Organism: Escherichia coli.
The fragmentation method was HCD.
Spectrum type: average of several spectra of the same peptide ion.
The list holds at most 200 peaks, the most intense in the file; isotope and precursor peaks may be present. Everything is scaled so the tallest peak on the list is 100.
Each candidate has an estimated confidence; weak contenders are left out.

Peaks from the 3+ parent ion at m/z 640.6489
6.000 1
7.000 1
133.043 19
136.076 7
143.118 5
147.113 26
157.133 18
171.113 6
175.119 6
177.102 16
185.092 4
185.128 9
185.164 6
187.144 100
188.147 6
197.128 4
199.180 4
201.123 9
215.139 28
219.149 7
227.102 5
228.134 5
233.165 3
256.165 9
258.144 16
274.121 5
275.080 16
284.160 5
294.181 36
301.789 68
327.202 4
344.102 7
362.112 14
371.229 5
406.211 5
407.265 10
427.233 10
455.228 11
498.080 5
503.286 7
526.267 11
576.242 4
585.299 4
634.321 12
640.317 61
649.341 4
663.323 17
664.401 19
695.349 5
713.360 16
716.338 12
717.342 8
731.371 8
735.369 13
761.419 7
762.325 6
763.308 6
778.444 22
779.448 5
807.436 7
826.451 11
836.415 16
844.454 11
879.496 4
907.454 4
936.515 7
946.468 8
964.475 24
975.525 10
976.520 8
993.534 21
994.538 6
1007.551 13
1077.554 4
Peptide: TLC(cam)NSFGFGGTNGSLIFK (confidence 99%)
Mods: carbamidomethylation on C3; Elemental formula: C86H130N22O26S; Calculated mass: 1918.9247 Da; Matched intensity: 43%; Bond coverage: 10 of 17; Protein: 3-oxoacyl-[acyl-carrier-protein] synthase 2 (fabF, P0AAI5); Protein positions: 394-411; Order not shown by the fragments: T1-L2, C3-S5, F6-F8, G13-L15
Peak labels: 187.14 (a2) | 294.18 (y2) | 215.14 (b2) | 147.11 (y1) | 778.44 (y7) | 993.53 (y10) | 133.04 (imm. C(cam)) | 664.40 (y6) | 258.14 (internal GSL) | 362.11 (internal C(cam)NS) | 407.27 (y3) | 975.53 (y10-H2O) | 976.52 (y10-H2O iso1) | 761.42 (y7-NH3) | 344.10 (internal C(cam)NS-H2O) | 936.52 (y9) | 762.33 (b7-H2O) | 763.31 (b7-NH3) | 994.54 (y10 iso1) | 188.15 (a2 iso1) | 779.45 (y7 iso1) | 371.23 (internal GSLI) | 197.13 (b2-H2O) | 576.24 (b5) | 879.50 (y8)